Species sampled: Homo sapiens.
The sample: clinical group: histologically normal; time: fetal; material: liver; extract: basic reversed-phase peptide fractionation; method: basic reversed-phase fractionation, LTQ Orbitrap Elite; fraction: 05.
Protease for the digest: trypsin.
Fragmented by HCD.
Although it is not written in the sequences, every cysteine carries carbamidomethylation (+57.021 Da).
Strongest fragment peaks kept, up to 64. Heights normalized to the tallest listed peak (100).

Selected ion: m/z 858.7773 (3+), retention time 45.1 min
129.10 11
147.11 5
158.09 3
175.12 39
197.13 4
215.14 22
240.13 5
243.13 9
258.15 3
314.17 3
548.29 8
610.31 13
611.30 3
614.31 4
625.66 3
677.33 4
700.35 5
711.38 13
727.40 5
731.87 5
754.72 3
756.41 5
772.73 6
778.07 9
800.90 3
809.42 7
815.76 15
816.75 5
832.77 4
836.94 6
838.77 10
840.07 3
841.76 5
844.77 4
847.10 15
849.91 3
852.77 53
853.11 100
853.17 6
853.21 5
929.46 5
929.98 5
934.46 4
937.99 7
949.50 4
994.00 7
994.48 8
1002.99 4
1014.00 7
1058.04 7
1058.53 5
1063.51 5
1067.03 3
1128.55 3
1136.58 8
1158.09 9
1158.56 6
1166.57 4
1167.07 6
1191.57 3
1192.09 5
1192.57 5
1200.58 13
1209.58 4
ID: EIAEKEKERIEREKEELMER
Probability: 99%
PTMs: none
Molecular formula: C107H184N32O39S
Precursor mass error: -0.7 ppm
Intensity explained: 62%
Backbone bonds with an ion: 11 of 19
Organism: Homo sapiens
Neutral mass: 2573.310 Da
Order not fixed by the main ion series: E4-E6, K7-E8, R9-E11, K14-E15, L17-E19
Fragment matches:
129.10 11 ?
147.11 5 ?
158.09 3 y(1)-NH3+
175.12 39 y(1)+
197.13 4 ?
215.14 22 a(2)+
240.13 5 int. EK-H2O
243.13 9 b(2)+
258.15 3 int. EK
314.17 3 b(3)+
548.29 8 y(4)+
610.31 13 y(9)++
611.30 3 ?
614.31 4 ?
625.66 3 ?
677.33 4 y(5)+
700.35 5 b(6)+
711.38 13 ?
727.40 5 ?
731.87 5 ?
754.72 3 ?
756.41 5 b(12)++
772.73 6 ?
778.07 9 y(18)+++
800.90 3 ?
809.42 7 y(12)++
815.76 15 y(19)+++
816.75 5 ?
832.77 4 ?
836.94 6 ?
838.77 10 ?
840.07 3 ?
841.76 5 ?
844.77 4 ?
847.10 15 ?
849.91 3 ?
852.77 53 precursor-H2O+++
853.11 100 precursor-NH3+++
853.17 6 ?
853.21 5 ?
929.46 5 ?
929.98 5 ?
934.46 4 y(7)+
937.99 7 y(14)++
949.50 4 b(15)++
994.00 7 y(15)-NH3++
994.48 8 ?
1002.99 4 ?
1014.00 7 ?
1058.04 7 y(16)-NH3++
1058.53 5 ?
1063.51 5 y(8)+
1067.03 3 ?
1128.55 3 ?
1136.58 8 ?
1158.09 9 y(18)-NH3++
1158.56 6 ?
1166.57 4 ?
1167.07 6 ?
1191.57 3 ?
1192.09 5 b(19)-NH3++
1192.57 5 ?
1200.58 13 ?
1209.58 4 ?